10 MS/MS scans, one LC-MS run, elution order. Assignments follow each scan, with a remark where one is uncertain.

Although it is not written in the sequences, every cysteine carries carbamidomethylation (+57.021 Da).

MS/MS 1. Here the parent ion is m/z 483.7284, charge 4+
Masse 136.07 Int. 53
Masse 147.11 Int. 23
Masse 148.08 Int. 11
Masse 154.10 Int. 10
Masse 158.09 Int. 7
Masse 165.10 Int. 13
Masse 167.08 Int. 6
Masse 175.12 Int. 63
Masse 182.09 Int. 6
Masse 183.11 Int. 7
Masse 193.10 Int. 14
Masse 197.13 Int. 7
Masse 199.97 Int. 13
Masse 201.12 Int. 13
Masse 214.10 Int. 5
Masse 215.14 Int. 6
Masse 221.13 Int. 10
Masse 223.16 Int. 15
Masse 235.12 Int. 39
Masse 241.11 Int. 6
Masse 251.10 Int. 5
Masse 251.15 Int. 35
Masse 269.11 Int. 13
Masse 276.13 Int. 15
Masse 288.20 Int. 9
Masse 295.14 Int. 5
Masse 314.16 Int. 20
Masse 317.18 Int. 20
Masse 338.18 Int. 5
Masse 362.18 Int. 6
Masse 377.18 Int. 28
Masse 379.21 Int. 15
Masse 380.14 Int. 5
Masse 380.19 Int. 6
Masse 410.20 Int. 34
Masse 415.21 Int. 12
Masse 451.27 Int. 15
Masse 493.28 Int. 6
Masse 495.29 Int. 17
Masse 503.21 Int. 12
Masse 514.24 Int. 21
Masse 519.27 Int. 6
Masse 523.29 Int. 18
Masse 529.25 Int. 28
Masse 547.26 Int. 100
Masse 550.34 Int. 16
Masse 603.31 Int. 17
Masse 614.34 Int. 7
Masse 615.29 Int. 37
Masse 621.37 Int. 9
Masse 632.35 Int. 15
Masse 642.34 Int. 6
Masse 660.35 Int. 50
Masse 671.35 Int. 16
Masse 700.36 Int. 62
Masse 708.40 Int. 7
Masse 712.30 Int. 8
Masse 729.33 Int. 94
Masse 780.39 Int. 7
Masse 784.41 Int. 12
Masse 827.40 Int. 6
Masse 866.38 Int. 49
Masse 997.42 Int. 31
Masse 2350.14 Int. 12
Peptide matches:
1. HPPTNIFQMHNTHSDR, 99%
Cleavages seen: 10 of 15; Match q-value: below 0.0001
Matched peaks: b5 547.26, y6 729.33, y1 175.12, b6 660.35, y7 866.38, b2 235.12, y5 615.29, int PPTN 410.20, y8 997.42, y3 377.18, b5-H2O 529.25, y4 514.24, b3-H2O 314.16, int PPTNI 523.29, int FQ 276.13, a6 632.35, int MH 269.11, b4-H2O 415.21, y6-NH3 712.30, y1-NH3 158.09, a5 519.27, b6-H2O 642.34, int MH-CO 241.11
Likely also present: HLELQKPGEELR (3+, m/z 483.60): b2 251.15, y2 288.20, b3 380.19, b4 493.28, y5 603.31, y6 700.36

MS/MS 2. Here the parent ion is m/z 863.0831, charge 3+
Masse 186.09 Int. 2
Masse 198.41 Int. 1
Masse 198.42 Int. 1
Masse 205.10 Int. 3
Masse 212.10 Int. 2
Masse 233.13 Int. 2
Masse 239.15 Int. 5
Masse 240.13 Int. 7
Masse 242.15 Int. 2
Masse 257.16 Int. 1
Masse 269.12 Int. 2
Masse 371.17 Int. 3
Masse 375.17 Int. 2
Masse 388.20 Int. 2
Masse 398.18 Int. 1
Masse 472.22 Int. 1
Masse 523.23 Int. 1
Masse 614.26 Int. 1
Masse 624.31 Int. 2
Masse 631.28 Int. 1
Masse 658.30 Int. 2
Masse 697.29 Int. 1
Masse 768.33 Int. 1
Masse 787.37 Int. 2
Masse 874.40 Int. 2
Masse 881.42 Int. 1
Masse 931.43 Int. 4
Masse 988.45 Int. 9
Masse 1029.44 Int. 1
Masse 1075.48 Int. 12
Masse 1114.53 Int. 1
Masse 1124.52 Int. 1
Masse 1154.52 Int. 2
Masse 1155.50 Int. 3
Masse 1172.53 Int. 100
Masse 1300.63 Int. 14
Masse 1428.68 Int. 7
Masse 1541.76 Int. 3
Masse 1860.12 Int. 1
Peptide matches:
1. FGGPGPYNANALQKPSGGSYSAYQR, 90%
Cleavages seen: 11 of 24; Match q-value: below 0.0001; Protein match: Uncharacterized protein (A0A5K4FCX7)
Matched peaks: y11 1172.53, y12 1300.63, y10 1075.48, y9 988.45, y13 1428.68, y8 931.43, y14 1541.76, b2 205.10, int NANA 371.17, y11-NH3 1155.50, b7-H2O 658.30, int PYN 375.17, y5 624.31, int GGPG 269.12, y11-H2O 1154.52, y6 787.37, int LQ 242.15, y7 874.40, int GGP 212.10, int NA 186.09, b5-H2O 398.18, b11-NH3 1029.44, int QK 257.16, int PYNANA 631.28

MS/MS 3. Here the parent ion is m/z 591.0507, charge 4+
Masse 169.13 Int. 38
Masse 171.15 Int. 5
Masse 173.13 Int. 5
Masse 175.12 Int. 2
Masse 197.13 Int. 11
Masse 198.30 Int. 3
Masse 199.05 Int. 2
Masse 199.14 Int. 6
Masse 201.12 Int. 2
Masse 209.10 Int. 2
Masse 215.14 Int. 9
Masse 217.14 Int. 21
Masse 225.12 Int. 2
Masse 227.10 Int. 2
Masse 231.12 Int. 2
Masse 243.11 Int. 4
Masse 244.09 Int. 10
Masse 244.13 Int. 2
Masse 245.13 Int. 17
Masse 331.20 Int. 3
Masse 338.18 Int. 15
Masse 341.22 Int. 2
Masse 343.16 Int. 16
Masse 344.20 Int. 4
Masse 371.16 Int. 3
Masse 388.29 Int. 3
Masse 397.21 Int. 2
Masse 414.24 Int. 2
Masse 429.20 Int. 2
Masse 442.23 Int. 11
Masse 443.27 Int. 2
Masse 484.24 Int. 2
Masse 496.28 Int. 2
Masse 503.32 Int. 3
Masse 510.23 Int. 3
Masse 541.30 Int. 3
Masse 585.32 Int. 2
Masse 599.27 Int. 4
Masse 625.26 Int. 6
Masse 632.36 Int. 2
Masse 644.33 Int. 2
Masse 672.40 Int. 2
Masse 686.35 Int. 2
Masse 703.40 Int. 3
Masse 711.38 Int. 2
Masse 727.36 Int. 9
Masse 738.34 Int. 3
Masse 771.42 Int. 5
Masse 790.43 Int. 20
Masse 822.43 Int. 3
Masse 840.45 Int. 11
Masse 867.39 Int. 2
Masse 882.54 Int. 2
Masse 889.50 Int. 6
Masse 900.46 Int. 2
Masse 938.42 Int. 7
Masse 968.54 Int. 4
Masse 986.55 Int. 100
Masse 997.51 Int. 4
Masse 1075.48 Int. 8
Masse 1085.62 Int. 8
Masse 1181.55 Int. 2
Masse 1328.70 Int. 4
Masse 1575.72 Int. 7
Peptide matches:
1. VTNSLILHANADDPESVMHVAK, 60%
Matched peaks: y7 771.42, a2 173.13, y9 997.51, b2 201.12, y8 900.46, y5 585.32
Likely also present: LMVVDQVPVSAEDKIK (3+, m/z 590.99): b2 245.13, b3 344.20, y3 388.29, b4 443.27, y4 503.32, y5 632.36, b6 686.35, y6 703.40, y7 790.43, y8 889.50, y9 986.55, y10 1085.62, y12 1328.70

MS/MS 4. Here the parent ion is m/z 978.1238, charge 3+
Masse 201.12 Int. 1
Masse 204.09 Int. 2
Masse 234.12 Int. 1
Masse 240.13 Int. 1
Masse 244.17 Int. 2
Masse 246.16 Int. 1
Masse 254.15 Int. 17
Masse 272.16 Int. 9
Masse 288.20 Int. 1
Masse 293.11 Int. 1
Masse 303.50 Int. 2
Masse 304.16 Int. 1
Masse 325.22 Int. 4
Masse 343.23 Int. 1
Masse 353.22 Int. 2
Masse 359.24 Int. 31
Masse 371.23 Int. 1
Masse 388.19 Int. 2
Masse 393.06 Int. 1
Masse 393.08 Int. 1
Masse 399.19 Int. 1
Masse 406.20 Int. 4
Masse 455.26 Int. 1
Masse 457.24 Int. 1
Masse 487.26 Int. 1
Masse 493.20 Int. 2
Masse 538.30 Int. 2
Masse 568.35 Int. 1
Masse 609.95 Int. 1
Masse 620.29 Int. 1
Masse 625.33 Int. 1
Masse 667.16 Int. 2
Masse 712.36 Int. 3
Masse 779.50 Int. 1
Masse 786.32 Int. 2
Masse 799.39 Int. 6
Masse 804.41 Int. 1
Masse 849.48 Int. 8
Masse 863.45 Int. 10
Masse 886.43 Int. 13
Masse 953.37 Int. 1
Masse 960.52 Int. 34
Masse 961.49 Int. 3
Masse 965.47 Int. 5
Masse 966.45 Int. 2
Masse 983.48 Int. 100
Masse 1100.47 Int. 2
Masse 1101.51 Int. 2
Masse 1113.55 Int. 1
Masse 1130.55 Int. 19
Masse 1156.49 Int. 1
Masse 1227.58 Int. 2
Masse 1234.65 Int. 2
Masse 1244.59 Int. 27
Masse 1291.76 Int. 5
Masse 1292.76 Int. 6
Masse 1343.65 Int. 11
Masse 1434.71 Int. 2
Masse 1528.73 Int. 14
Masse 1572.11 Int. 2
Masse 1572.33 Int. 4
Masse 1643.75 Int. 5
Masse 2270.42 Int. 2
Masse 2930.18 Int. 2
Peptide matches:
1. LASVGQM(+15.99)TSFNHDGQVNFPSSSSSYIR, 99%
Cleavages seen: 14 of 26; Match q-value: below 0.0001; Protein match: Proteolipid protein (A0A3Q0KHN5)
Matched peaks: y9 983.48, y11 1244.59, y10 1130.55, b3-H2O 254.15, y14 1528.73, y8 886.43, y12 1343.65, b3 272.16, y7 799.39, y15 1643.75, y9-H2O 965.47, y6 712.36, b4-H2O 353.22, y11-NH3 1227.58, a3 244.17, y4 538.30, y9-NH3 966.45, a4 343.23, y5-H2O++ 304.16, y5 625.33, b4 371.23, y2 288.20

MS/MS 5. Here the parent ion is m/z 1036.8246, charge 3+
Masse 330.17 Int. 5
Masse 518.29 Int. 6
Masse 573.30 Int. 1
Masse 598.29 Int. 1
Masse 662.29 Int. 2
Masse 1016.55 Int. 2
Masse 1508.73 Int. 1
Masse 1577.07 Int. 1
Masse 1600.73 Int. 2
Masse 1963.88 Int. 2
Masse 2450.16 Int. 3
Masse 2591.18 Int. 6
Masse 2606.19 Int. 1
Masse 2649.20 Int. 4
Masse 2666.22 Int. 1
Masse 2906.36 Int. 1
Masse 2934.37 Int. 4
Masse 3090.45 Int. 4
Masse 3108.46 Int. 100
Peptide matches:
1. SLEISEQEAAQREEAYEENIRDLTER, 90%
Cleavages seen: 8 of 25; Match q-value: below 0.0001
Matched peaks: prec 3108.46, b22 2591.18, y4 518.29, b3 330.17, y22-NH3 2649.20, b25 2934.37, y20 2450.16, b17 1963.88, b14 1600.73, y8 1016.55, y9++ 573.30, y22 2666.22, a25 2906.36, y12 1508.73

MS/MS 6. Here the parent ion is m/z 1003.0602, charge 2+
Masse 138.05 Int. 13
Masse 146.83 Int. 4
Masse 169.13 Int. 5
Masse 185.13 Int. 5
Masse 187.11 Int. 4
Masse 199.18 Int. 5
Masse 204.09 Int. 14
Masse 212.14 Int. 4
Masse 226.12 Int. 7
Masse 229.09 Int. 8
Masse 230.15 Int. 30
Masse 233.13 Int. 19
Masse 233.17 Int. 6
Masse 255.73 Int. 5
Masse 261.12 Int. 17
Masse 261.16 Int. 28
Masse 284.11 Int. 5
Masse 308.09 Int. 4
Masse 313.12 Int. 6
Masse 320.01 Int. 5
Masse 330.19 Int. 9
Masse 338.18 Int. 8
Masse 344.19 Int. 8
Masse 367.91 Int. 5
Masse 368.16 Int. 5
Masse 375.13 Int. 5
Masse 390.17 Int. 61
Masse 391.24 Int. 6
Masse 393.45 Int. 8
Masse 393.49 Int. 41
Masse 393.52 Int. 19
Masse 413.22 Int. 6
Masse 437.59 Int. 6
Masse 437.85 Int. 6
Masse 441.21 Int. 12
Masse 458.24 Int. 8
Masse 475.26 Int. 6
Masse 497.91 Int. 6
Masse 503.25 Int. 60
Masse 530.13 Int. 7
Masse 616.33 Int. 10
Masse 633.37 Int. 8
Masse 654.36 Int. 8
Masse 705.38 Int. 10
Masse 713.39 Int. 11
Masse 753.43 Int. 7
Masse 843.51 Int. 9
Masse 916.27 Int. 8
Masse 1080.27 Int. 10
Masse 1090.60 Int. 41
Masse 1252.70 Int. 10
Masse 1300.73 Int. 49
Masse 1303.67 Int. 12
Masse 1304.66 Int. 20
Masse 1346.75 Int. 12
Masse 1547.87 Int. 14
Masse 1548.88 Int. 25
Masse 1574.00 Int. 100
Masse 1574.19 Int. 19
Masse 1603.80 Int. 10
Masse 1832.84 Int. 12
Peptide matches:
1. TKNNPVVTVHPLPYELIA, 90%
Cleavages seen: 7 of 17; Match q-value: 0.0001; Protein match: Large ribosomal subunit protein eL21 (G4VEA9)
Matched peaks: int PYE 390.17, int LPYE 503.25, b12 1300.73, b10 1090.60, b2 230.15, y14 isotope 1548.88, y14 1547.87, b4-NH3 441.21, int PLPYEL 713.39, int PYELI 616.33, y6 705.38, y11 1252.70, int TVH 338.18, b3 344.19, int PVVTVH 633.37, b4 458.24, b6 654.36, b7 753.43, y2-H2O 185.13, b2-H2O 212.14

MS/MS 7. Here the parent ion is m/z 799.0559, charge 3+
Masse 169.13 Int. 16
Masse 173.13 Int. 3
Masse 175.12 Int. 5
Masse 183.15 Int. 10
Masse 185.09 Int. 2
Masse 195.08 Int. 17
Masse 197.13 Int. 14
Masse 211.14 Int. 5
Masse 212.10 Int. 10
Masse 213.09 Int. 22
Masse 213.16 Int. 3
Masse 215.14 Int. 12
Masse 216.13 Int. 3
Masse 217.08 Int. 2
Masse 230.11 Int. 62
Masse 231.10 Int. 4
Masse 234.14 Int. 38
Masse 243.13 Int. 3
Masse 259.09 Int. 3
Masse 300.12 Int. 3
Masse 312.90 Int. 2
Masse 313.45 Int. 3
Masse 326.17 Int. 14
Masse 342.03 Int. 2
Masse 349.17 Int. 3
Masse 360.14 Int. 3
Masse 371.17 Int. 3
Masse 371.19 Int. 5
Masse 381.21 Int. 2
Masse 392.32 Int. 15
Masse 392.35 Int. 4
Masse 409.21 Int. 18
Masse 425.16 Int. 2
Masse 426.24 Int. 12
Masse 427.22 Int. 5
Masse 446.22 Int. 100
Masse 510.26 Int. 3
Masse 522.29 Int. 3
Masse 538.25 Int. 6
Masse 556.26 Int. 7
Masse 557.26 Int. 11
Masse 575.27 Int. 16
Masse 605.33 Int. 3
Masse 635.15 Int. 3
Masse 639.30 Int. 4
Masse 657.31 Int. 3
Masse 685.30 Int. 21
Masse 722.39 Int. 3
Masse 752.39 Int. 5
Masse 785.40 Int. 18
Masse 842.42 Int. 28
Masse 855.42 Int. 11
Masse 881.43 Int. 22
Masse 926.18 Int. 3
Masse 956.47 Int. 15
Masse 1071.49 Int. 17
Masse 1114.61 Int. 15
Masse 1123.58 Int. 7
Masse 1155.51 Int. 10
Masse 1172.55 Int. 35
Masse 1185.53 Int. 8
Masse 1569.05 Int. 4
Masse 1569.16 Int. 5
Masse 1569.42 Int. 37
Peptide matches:
1. TQPVPDLTEEITDNGPIEPDSK, 99%
Cleavages seen: 11 of 21; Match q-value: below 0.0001; Protein match: Glycylpeptide N-tetradecanoyltransferase (A0A3Q0KKD2)
Matched peaks: y4 446.22, b2 230.11, y2 234.14, y11 1172.55, y8 842.42, b2-NH3 213.09, int PDLTEE 685.30, b4-NH3 409.21, y7 785.40, y10 1071.49, y5 575.27, int PV-CO 169.13, y9 956.47, int PDL 326.17, int PV 197.13, int LT 215.14, b4 426.24, y5-H2O 557.26, int PI-CO 183.15, y11-NH3 1155.51, b2-H2O 212.10, int PDLTE 556.26, int PDLT 427.22, int PI 211.14, int TE 231.10, y3 349.17, int EI 243.13, int PVPDL 522.29, int PDS 300.12, int TEE 360.14, y2-H2O 216.13, int EE 259.09, int TD 217.08

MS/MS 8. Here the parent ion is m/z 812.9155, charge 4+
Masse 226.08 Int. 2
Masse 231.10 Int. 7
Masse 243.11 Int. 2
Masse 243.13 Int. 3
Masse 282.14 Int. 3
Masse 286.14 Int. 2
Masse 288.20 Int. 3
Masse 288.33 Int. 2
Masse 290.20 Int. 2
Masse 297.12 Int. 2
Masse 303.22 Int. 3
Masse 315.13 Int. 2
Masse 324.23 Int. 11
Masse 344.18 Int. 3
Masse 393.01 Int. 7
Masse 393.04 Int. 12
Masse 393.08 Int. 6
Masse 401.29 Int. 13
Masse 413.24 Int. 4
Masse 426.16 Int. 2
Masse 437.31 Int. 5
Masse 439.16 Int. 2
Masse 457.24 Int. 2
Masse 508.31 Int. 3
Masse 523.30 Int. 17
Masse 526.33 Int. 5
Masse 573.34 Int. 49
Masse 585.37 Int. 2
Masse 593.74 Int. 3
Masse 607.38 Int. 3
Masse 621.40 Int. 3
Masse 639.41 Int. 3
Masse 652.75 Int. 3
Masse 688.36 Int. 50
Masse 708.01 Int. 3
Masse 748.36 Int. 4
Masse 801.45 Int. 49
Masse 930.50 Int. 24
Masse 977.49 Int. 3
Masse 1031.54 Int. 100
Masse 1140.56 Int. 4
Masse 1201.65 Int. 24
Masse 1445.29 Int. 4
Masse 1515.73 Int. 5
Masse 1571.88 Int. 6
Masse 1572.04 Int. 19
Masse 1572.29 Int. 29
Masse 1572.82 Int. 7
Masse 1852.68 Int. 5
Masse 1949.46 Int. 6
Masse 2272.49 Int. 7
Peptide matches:
1. TTPIILSTYNQDGSIEEGQGITEIDGDILR, 90%
Cleavages seen: 11 of 29; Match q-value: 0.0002
Matched peaks: y9 1031.54, y6 688.36, y7 801.45, y5 573.34, y8 930.50, y11 1201.65, y3 401.29, int PII 324.23, int TE 231.10, b5 526.33, int PIIL 437.31, b4 413.24, b6-H2O 621.40, int ITE 344.18, b6 639.41, int IE 243.13, b5-H2O 508.31, y2 288.20, b3-H2O 282.14, int NQ 243.11, int EGQ 315.13, int EGQ-H2O 297.12, int IDG 286.14

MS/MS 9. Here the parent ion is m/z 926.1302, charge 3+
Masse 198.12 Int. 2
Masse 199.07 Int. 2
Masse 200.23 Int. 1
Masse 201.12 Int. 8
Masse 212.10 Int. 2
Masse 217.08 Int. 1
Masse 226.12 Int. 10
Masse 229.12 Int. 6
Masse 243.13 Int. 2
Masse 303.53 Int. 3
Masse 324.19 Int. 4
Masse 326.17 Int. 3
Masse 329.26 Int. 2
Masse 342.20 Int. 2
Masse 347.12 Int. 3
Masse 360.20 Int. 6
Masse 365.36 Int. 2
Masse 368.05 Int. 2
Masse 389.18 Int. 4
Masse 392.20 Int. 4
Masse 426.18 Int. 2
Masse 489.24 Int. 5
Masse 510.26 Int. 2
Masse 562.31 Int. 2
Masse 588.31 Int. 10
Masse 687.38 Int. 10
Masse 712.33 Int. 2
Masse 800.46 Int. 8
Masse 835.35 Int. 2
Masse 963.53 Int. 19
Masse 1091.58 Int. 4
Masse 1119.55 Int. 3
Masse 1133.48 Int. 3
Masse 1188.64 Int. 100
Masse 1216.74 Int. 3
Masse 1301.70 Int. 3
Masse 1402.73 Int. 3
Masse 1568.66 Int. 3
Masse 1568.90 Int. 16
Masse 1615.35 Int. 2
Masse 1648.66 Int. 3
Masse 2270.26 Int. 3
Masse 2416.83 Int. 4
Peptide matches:
1. EVLADMEESQLETLPQYLVVEANR, 90%
Cleavages seen: 10 of 23; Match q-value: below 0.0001; Protein match: HECT-type E3 ubiquitin transferase (A0A3Q0KSC8)
Matched peaks: y10 1188.64, y8 963.53, int PQ 226.12, y6 687.38, y5 588.31, y7 800.46, a2 201.12, b2 229.12, y3 360.20, y4 489.24, int PQY 389.18, b3-H2O 324.19, y9 1091.58, int PQ-CO 198.12, int ES-H2O 199.07, int LE 243.13, b5-H2O 510.26, b3 342.20, int ES 217.08

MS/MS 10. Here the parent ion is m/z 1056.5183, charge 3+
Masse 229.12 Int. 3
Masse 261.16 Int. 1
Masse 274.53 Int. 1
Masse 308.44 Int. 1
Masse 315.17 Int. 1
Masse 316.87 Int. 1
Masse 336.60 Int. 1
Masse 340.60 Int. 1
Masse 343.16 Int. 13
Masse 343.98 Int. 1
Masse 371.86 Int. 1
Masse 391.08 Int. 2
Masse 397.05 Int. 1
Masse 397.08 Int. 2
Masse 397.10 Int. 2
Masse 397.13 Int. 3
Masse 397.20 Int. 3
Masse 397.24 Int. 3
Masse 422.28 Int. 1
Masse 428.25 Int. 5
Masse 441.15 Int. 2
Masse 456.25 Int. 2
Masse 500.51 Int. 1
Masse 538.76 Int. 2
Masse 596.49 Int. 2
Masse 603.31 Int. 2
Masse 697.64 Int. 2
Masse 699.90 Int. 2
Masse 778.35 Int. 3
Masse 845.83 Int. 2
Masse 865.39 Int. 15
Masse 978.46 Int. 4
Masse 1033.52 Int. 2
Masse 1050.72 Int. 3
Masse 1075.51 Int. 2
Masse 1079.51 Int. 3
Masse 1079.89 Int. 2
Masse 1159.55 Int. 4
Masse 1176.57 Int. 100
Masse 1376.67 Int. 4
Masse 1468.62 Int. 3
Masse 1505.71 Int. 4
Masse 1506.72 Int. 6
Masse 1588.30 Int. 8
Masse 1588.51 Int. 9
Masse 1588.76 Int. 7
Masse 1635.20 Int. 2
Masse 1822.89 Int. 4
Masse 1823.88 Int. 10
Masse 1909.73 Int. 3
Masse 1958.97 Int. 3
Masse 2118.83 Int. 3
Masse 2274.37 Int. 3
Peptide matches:
1. LDNLFNSYAGLHGFIESLPTLSSECNIR, 90%
Cleavages seen: 12 of 27; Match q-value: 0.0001
Matched peaks: y10 1176.57, y7 865.39, b3 343.16, y13 isotope 1506.72, a4 428.25, y13 1505.71, y16 1822.89, y8 978.46, y10-NH3 1159.55, y12 1376.67, y9 1079.51, b2 229.12, y6 778.35, b4 456.25, b5 603.31, a3 315.17, int LF 261.16

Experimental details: The biological material was derived from Schistosoma mansoni. Adult worms perfused from mice at 45 days, fixed in RNAlater, microdissected; sonicated, RapiGest denaturation, reduction/alkylation, trypsin digestion; nano-LC-MS/MS DDA on Q Exactive HF, Orbitrap Fusion (CID/HCD) or Q Exactive (geLC). Experimental condition: material: esophageal fragment; time: adult, 45 days after mouse infection. For digestion, trypsin was used.